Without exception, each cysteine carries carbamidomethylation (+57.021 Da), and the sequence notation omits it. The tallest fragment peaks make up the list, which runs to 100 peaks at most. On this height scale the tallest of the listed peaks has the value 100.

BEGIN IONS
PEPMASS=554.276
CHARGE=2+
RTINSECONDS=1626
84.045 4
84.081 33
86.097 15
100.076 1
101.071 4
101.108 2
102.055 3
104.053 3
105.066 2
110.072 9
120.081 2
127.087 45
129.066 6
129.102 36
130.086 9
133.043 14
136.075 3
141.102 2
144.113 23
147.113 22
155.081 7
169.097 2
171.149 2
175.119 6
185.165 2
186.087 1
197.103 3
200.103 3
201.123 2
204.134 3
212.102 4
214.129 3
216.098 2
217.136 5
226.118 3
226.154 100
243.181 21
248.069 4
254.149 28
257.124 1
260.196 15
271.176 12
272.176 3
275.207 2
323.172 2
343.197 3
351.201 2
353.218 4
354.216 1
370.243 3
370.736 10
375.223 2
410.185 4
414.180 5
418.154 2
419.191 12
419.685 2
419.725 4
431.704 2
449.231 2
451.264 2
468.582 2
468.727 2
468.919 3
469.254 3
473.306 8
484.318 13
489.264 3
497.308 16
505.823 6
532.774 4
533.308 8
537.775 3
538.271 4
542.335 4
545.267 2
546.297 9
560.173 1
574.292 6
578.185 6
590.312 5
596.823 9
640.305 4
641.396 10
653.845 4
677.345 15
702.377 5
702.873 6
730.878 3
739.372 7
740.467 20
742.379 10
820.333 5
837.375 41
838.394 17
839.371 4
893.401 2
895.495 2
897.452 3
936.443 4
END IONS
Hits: {"[Carbamyl]-KVCSTNDLK": "medium", "K[Carbamyl]VCSTNDLK": "very low"}
These differ only in where the modification sits.
Protein: Poly [ADP-ribose] polymerase 1 (PARP1, P09874)
Residues: 254-262
Precursor neutral mass: 1106.537 Da
Fragment annotation for the leading candidate: y1 +K (147.113), y2 +L (260.196), y3 +D (375.223), y4 +N (489.264), y5 +T (590.312), y6 +S (677.345), y7 +C (837.375), y7 2+ (419.191), y8 +V (936.443), y8 2+ (468.727), b2 +[Carbamyl]-KV (271.176), y1-H2O (129.102), y1-NH3 (130.086), y7-H2O 2+ (410.185), b2-NH3 (254.149), b3-NH3 (414.180), a1 (144.113), a2 (243.181), parent-H2O 2+ (545.267), internal STND (418.154), imm. K-NH3 (84.081), imm. L/I (86.097), imm. K (101.108), imm. C(cam) (133.043)

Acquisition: Sample source (organism): Homo sapiens. The sample: strain: LoVo. Proteolysis was carried out with trypsin. Fragmentation was carried out by HCD.